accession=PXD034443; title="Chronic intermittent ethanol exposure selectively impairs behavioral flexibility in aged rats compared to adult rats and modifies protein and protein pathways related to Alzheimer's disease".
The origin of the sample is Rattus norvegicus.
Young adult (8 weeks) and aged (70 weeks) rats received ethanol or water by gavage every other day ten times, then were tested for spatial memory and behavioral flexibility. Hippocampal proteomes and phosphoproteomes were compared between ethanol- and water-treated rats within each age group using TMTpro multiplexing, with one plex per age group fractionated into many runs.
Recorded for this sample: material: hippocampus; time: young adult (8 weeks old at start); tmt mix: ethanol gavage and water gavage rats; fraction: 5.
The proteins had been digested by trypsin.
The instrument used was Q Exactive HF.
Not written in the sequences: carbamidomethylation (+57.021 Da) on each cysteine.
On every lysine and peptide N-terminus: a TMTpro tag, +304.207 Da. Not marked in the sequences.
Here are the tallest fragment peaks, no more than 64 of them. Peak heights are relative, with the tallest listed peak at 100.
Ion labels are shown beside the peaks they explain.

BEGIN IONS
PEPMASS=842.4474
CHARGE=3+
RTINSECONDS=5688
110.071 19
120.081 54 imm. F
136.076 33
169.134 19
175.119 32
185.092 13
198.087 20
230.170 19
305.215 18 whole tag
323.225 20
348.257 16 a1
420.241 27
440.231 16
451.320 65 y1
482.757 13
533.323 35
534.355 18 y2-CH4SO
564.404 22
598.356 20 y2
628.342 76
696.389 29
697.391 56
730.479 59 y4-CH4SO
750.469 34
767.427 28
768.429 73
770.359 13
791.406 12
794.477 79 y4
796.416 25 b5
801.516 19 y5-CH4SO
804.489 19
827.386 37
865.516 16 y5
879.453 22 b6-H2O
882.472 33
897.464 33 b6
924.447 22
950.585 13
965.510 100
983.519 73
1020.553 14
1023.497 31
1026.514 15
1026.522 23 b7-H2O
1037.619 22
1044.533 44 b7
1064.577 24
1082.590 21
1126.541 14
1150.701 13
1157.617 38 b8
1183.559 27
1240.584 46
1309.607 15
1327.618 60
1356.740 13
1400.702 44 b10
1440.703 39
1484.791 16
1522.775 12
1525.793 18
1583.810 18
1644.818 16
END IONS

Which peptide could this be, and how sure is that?
- AGFSETFLNEM[Oxidation]IAPVM[Oxidation]K 99%

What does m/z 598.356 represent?
At m/z 598.356: y2, corresponding to the last 2 residues (MK), charge 1+.

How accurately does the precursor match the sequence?
The error is 0.0 ppm relative to the theoretical m/z of 842.4474.